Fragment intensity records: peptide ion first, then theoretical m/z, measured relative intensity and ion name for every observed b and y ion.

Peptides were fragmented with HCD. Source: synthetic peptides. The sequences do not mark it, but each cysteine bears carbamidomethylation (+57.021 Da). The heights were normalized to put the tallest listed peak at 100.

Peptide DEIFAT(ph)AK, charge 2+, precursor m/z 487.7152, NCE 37
147.113 : 19 y1
218.150 : 21 y2
245.077 : 100 b2
358.161 : 5 b3
470.201 : 4 y4
617.269 : 21 y5
730.354 : 4 y6

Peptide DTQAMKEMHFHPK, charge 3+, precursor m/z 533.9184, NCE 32
147.113 : 14 y1
217.082 : 30 b2
244.166 : 100 y2
333.180 : 10 y5^2
345.140 : 4 b3
381.224 : 12 y3
398.700 : 8 y6^2
416.178 : 15 b4
527.269 : 25 y8^2
528.293 : 22 y4
592.789 : 27 y9^2
628.307 : 70 y10^2
665.352 : 14 y5
675.313 : 8 b6
678.795 : 14 b11^2
692.337 : 32 y11^2
796.392 : 16 y6
804.356 : 10 b7
925.435 : 18 y7
1053.530 : 11 y8
1219.523 : 7 b10

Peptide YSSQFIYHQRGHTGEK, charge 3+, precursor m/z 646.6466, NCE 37
147.113 : 18 y1
251.103 : 49 b2
333.177 : 21 y3
434.225 : 42 y4
525.265 : 39 y9^2
606.797 : 100 y10^2
628.305 : 11 y6
663.339 : 49 y11^2
736.873 : 62 y12^2
844.419 : 46 y14^2
887.935 : 88 y15^2
912.465 : 39 y8
1049.524 : 60 y9
1212.587 : 81 y10
1325.671 : 21 y11

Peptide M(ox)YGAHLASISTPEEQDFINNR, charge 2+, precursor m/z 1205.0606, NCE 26
175.119 : 6 y1
368.127 : 6 b3
403.205 : 21 y3
516.289 : 9 y4
576.224 : 38 b5
663.357 : 47 y5
689.308 : 53 b6
760.345 : 44 b7
778.384 : 9 y6
847.377 : 18 b8
960.461 : 35 b9
985.982 : 38 y17^2
1035.485 : 12 y8
1047.493 : 21 b10
1050.011 : 26 y19^2
1131.543 : 15 y20^2
1148.541 : 26 b11
1261.581 : 100 y10
1362.628 : 32 y11
1449.661 : 91 y12
1562.745 : 21 y13
1649.777 : 50 y14
1720.814 : 53 y15
1746.764 : 15 b16
1833.898 : 24 y16

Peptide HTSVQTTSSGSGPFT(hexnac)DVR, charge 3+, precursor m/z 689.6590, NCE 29
175.119 : 10 y1
239.114 : 63 b2
274.187 : 100 y2
326.146 : 7 b3
327.664 : 6 b6^2
425.214 : 25 b4
553.273 : 37 b5
654.321 : 11 b6
842.400 : 10 b8
914.932 : 32 y16^2
937.463 : 25 y6
994.484 : 27 y7
1073.486 : 10 b11

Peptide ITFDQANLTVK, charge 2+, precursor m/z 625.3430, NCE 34
147.113 : 30 y1
215.139 : 79 b2
246.181 : 24 y2
347.229 : 50 y3
387.229 : 2 y7^2
444.743 : 1 y8^2
460.313 : 27 y4
477.234 : 5 b4
518.277 : 4 y9^2
568.801 : 1 y10^2
574.356 : 41 y5
605.293 : 1 b5
645.393 : 64 y6
676.330 : 2 b6
773.452 : 47 y7
790.373 : 9 b7
888.479 : 100 y8
1035.547 : 82 y9
1136.595 : 39 y10

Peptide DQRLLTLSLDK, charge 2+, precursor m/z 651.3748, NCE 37
147.113 : 78 y1
244.093 : 11 b2
262.140 : 100 y2
313.685 : 1 b5^2
364.208 : 7 b6^2
375.224 : 25 y3
400.194 : 14 b3
462.256 : 30 y4
464.267 : 4 b8^2
513.278 : 12 b4
529.832 : 1 y9^2
575.340 : 7 y5
593.861 : 63 y10^2
626.362 : 21 b5
676.388 : 10 y6
727.410 : 34 b6
789.472 : 6 y7
840.494 : 28 b7
902.556 : 5 y8
927.526 : 53 b8
1040.610 : 38 b9
1155.637 : 33 b10

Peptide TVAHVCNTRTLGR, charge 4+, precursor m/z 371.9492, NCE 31
175.119 : 10 y1
201.123 : 3 b2
232.140 : 3 y2
345.224 : 2 y3
352.214 : 2 y6^2
405.212 : 62 y10^3
409.236 : 5 y7^2
428.891 : 19 y11^3
446.272 : 7 y4
461.914 : 4 y12^3
489.251 : 44 y8^2
508.288 : 2 b5
538.785 : 100 y9^2
607.315 : 18 y10^2
642.833 : 6 y11^2

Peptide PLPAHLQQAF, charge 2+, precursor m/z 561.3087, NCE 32
166.086 : 84 y1
211.144 : 69 b2
237.123 : 30 y2
365.182 : 9 y3
379.221 : 14 b7^2
443.251 : 21 b8^2
516.293 : 10 b5
629.377 : 10 b6
743.383 : 15 y6
757.436 : 21 b7
814.421 : 4 y7
885.494 : 15 b8
911.473 : 100 y8
956.531 : 10 b9
1024.557 : 7 y9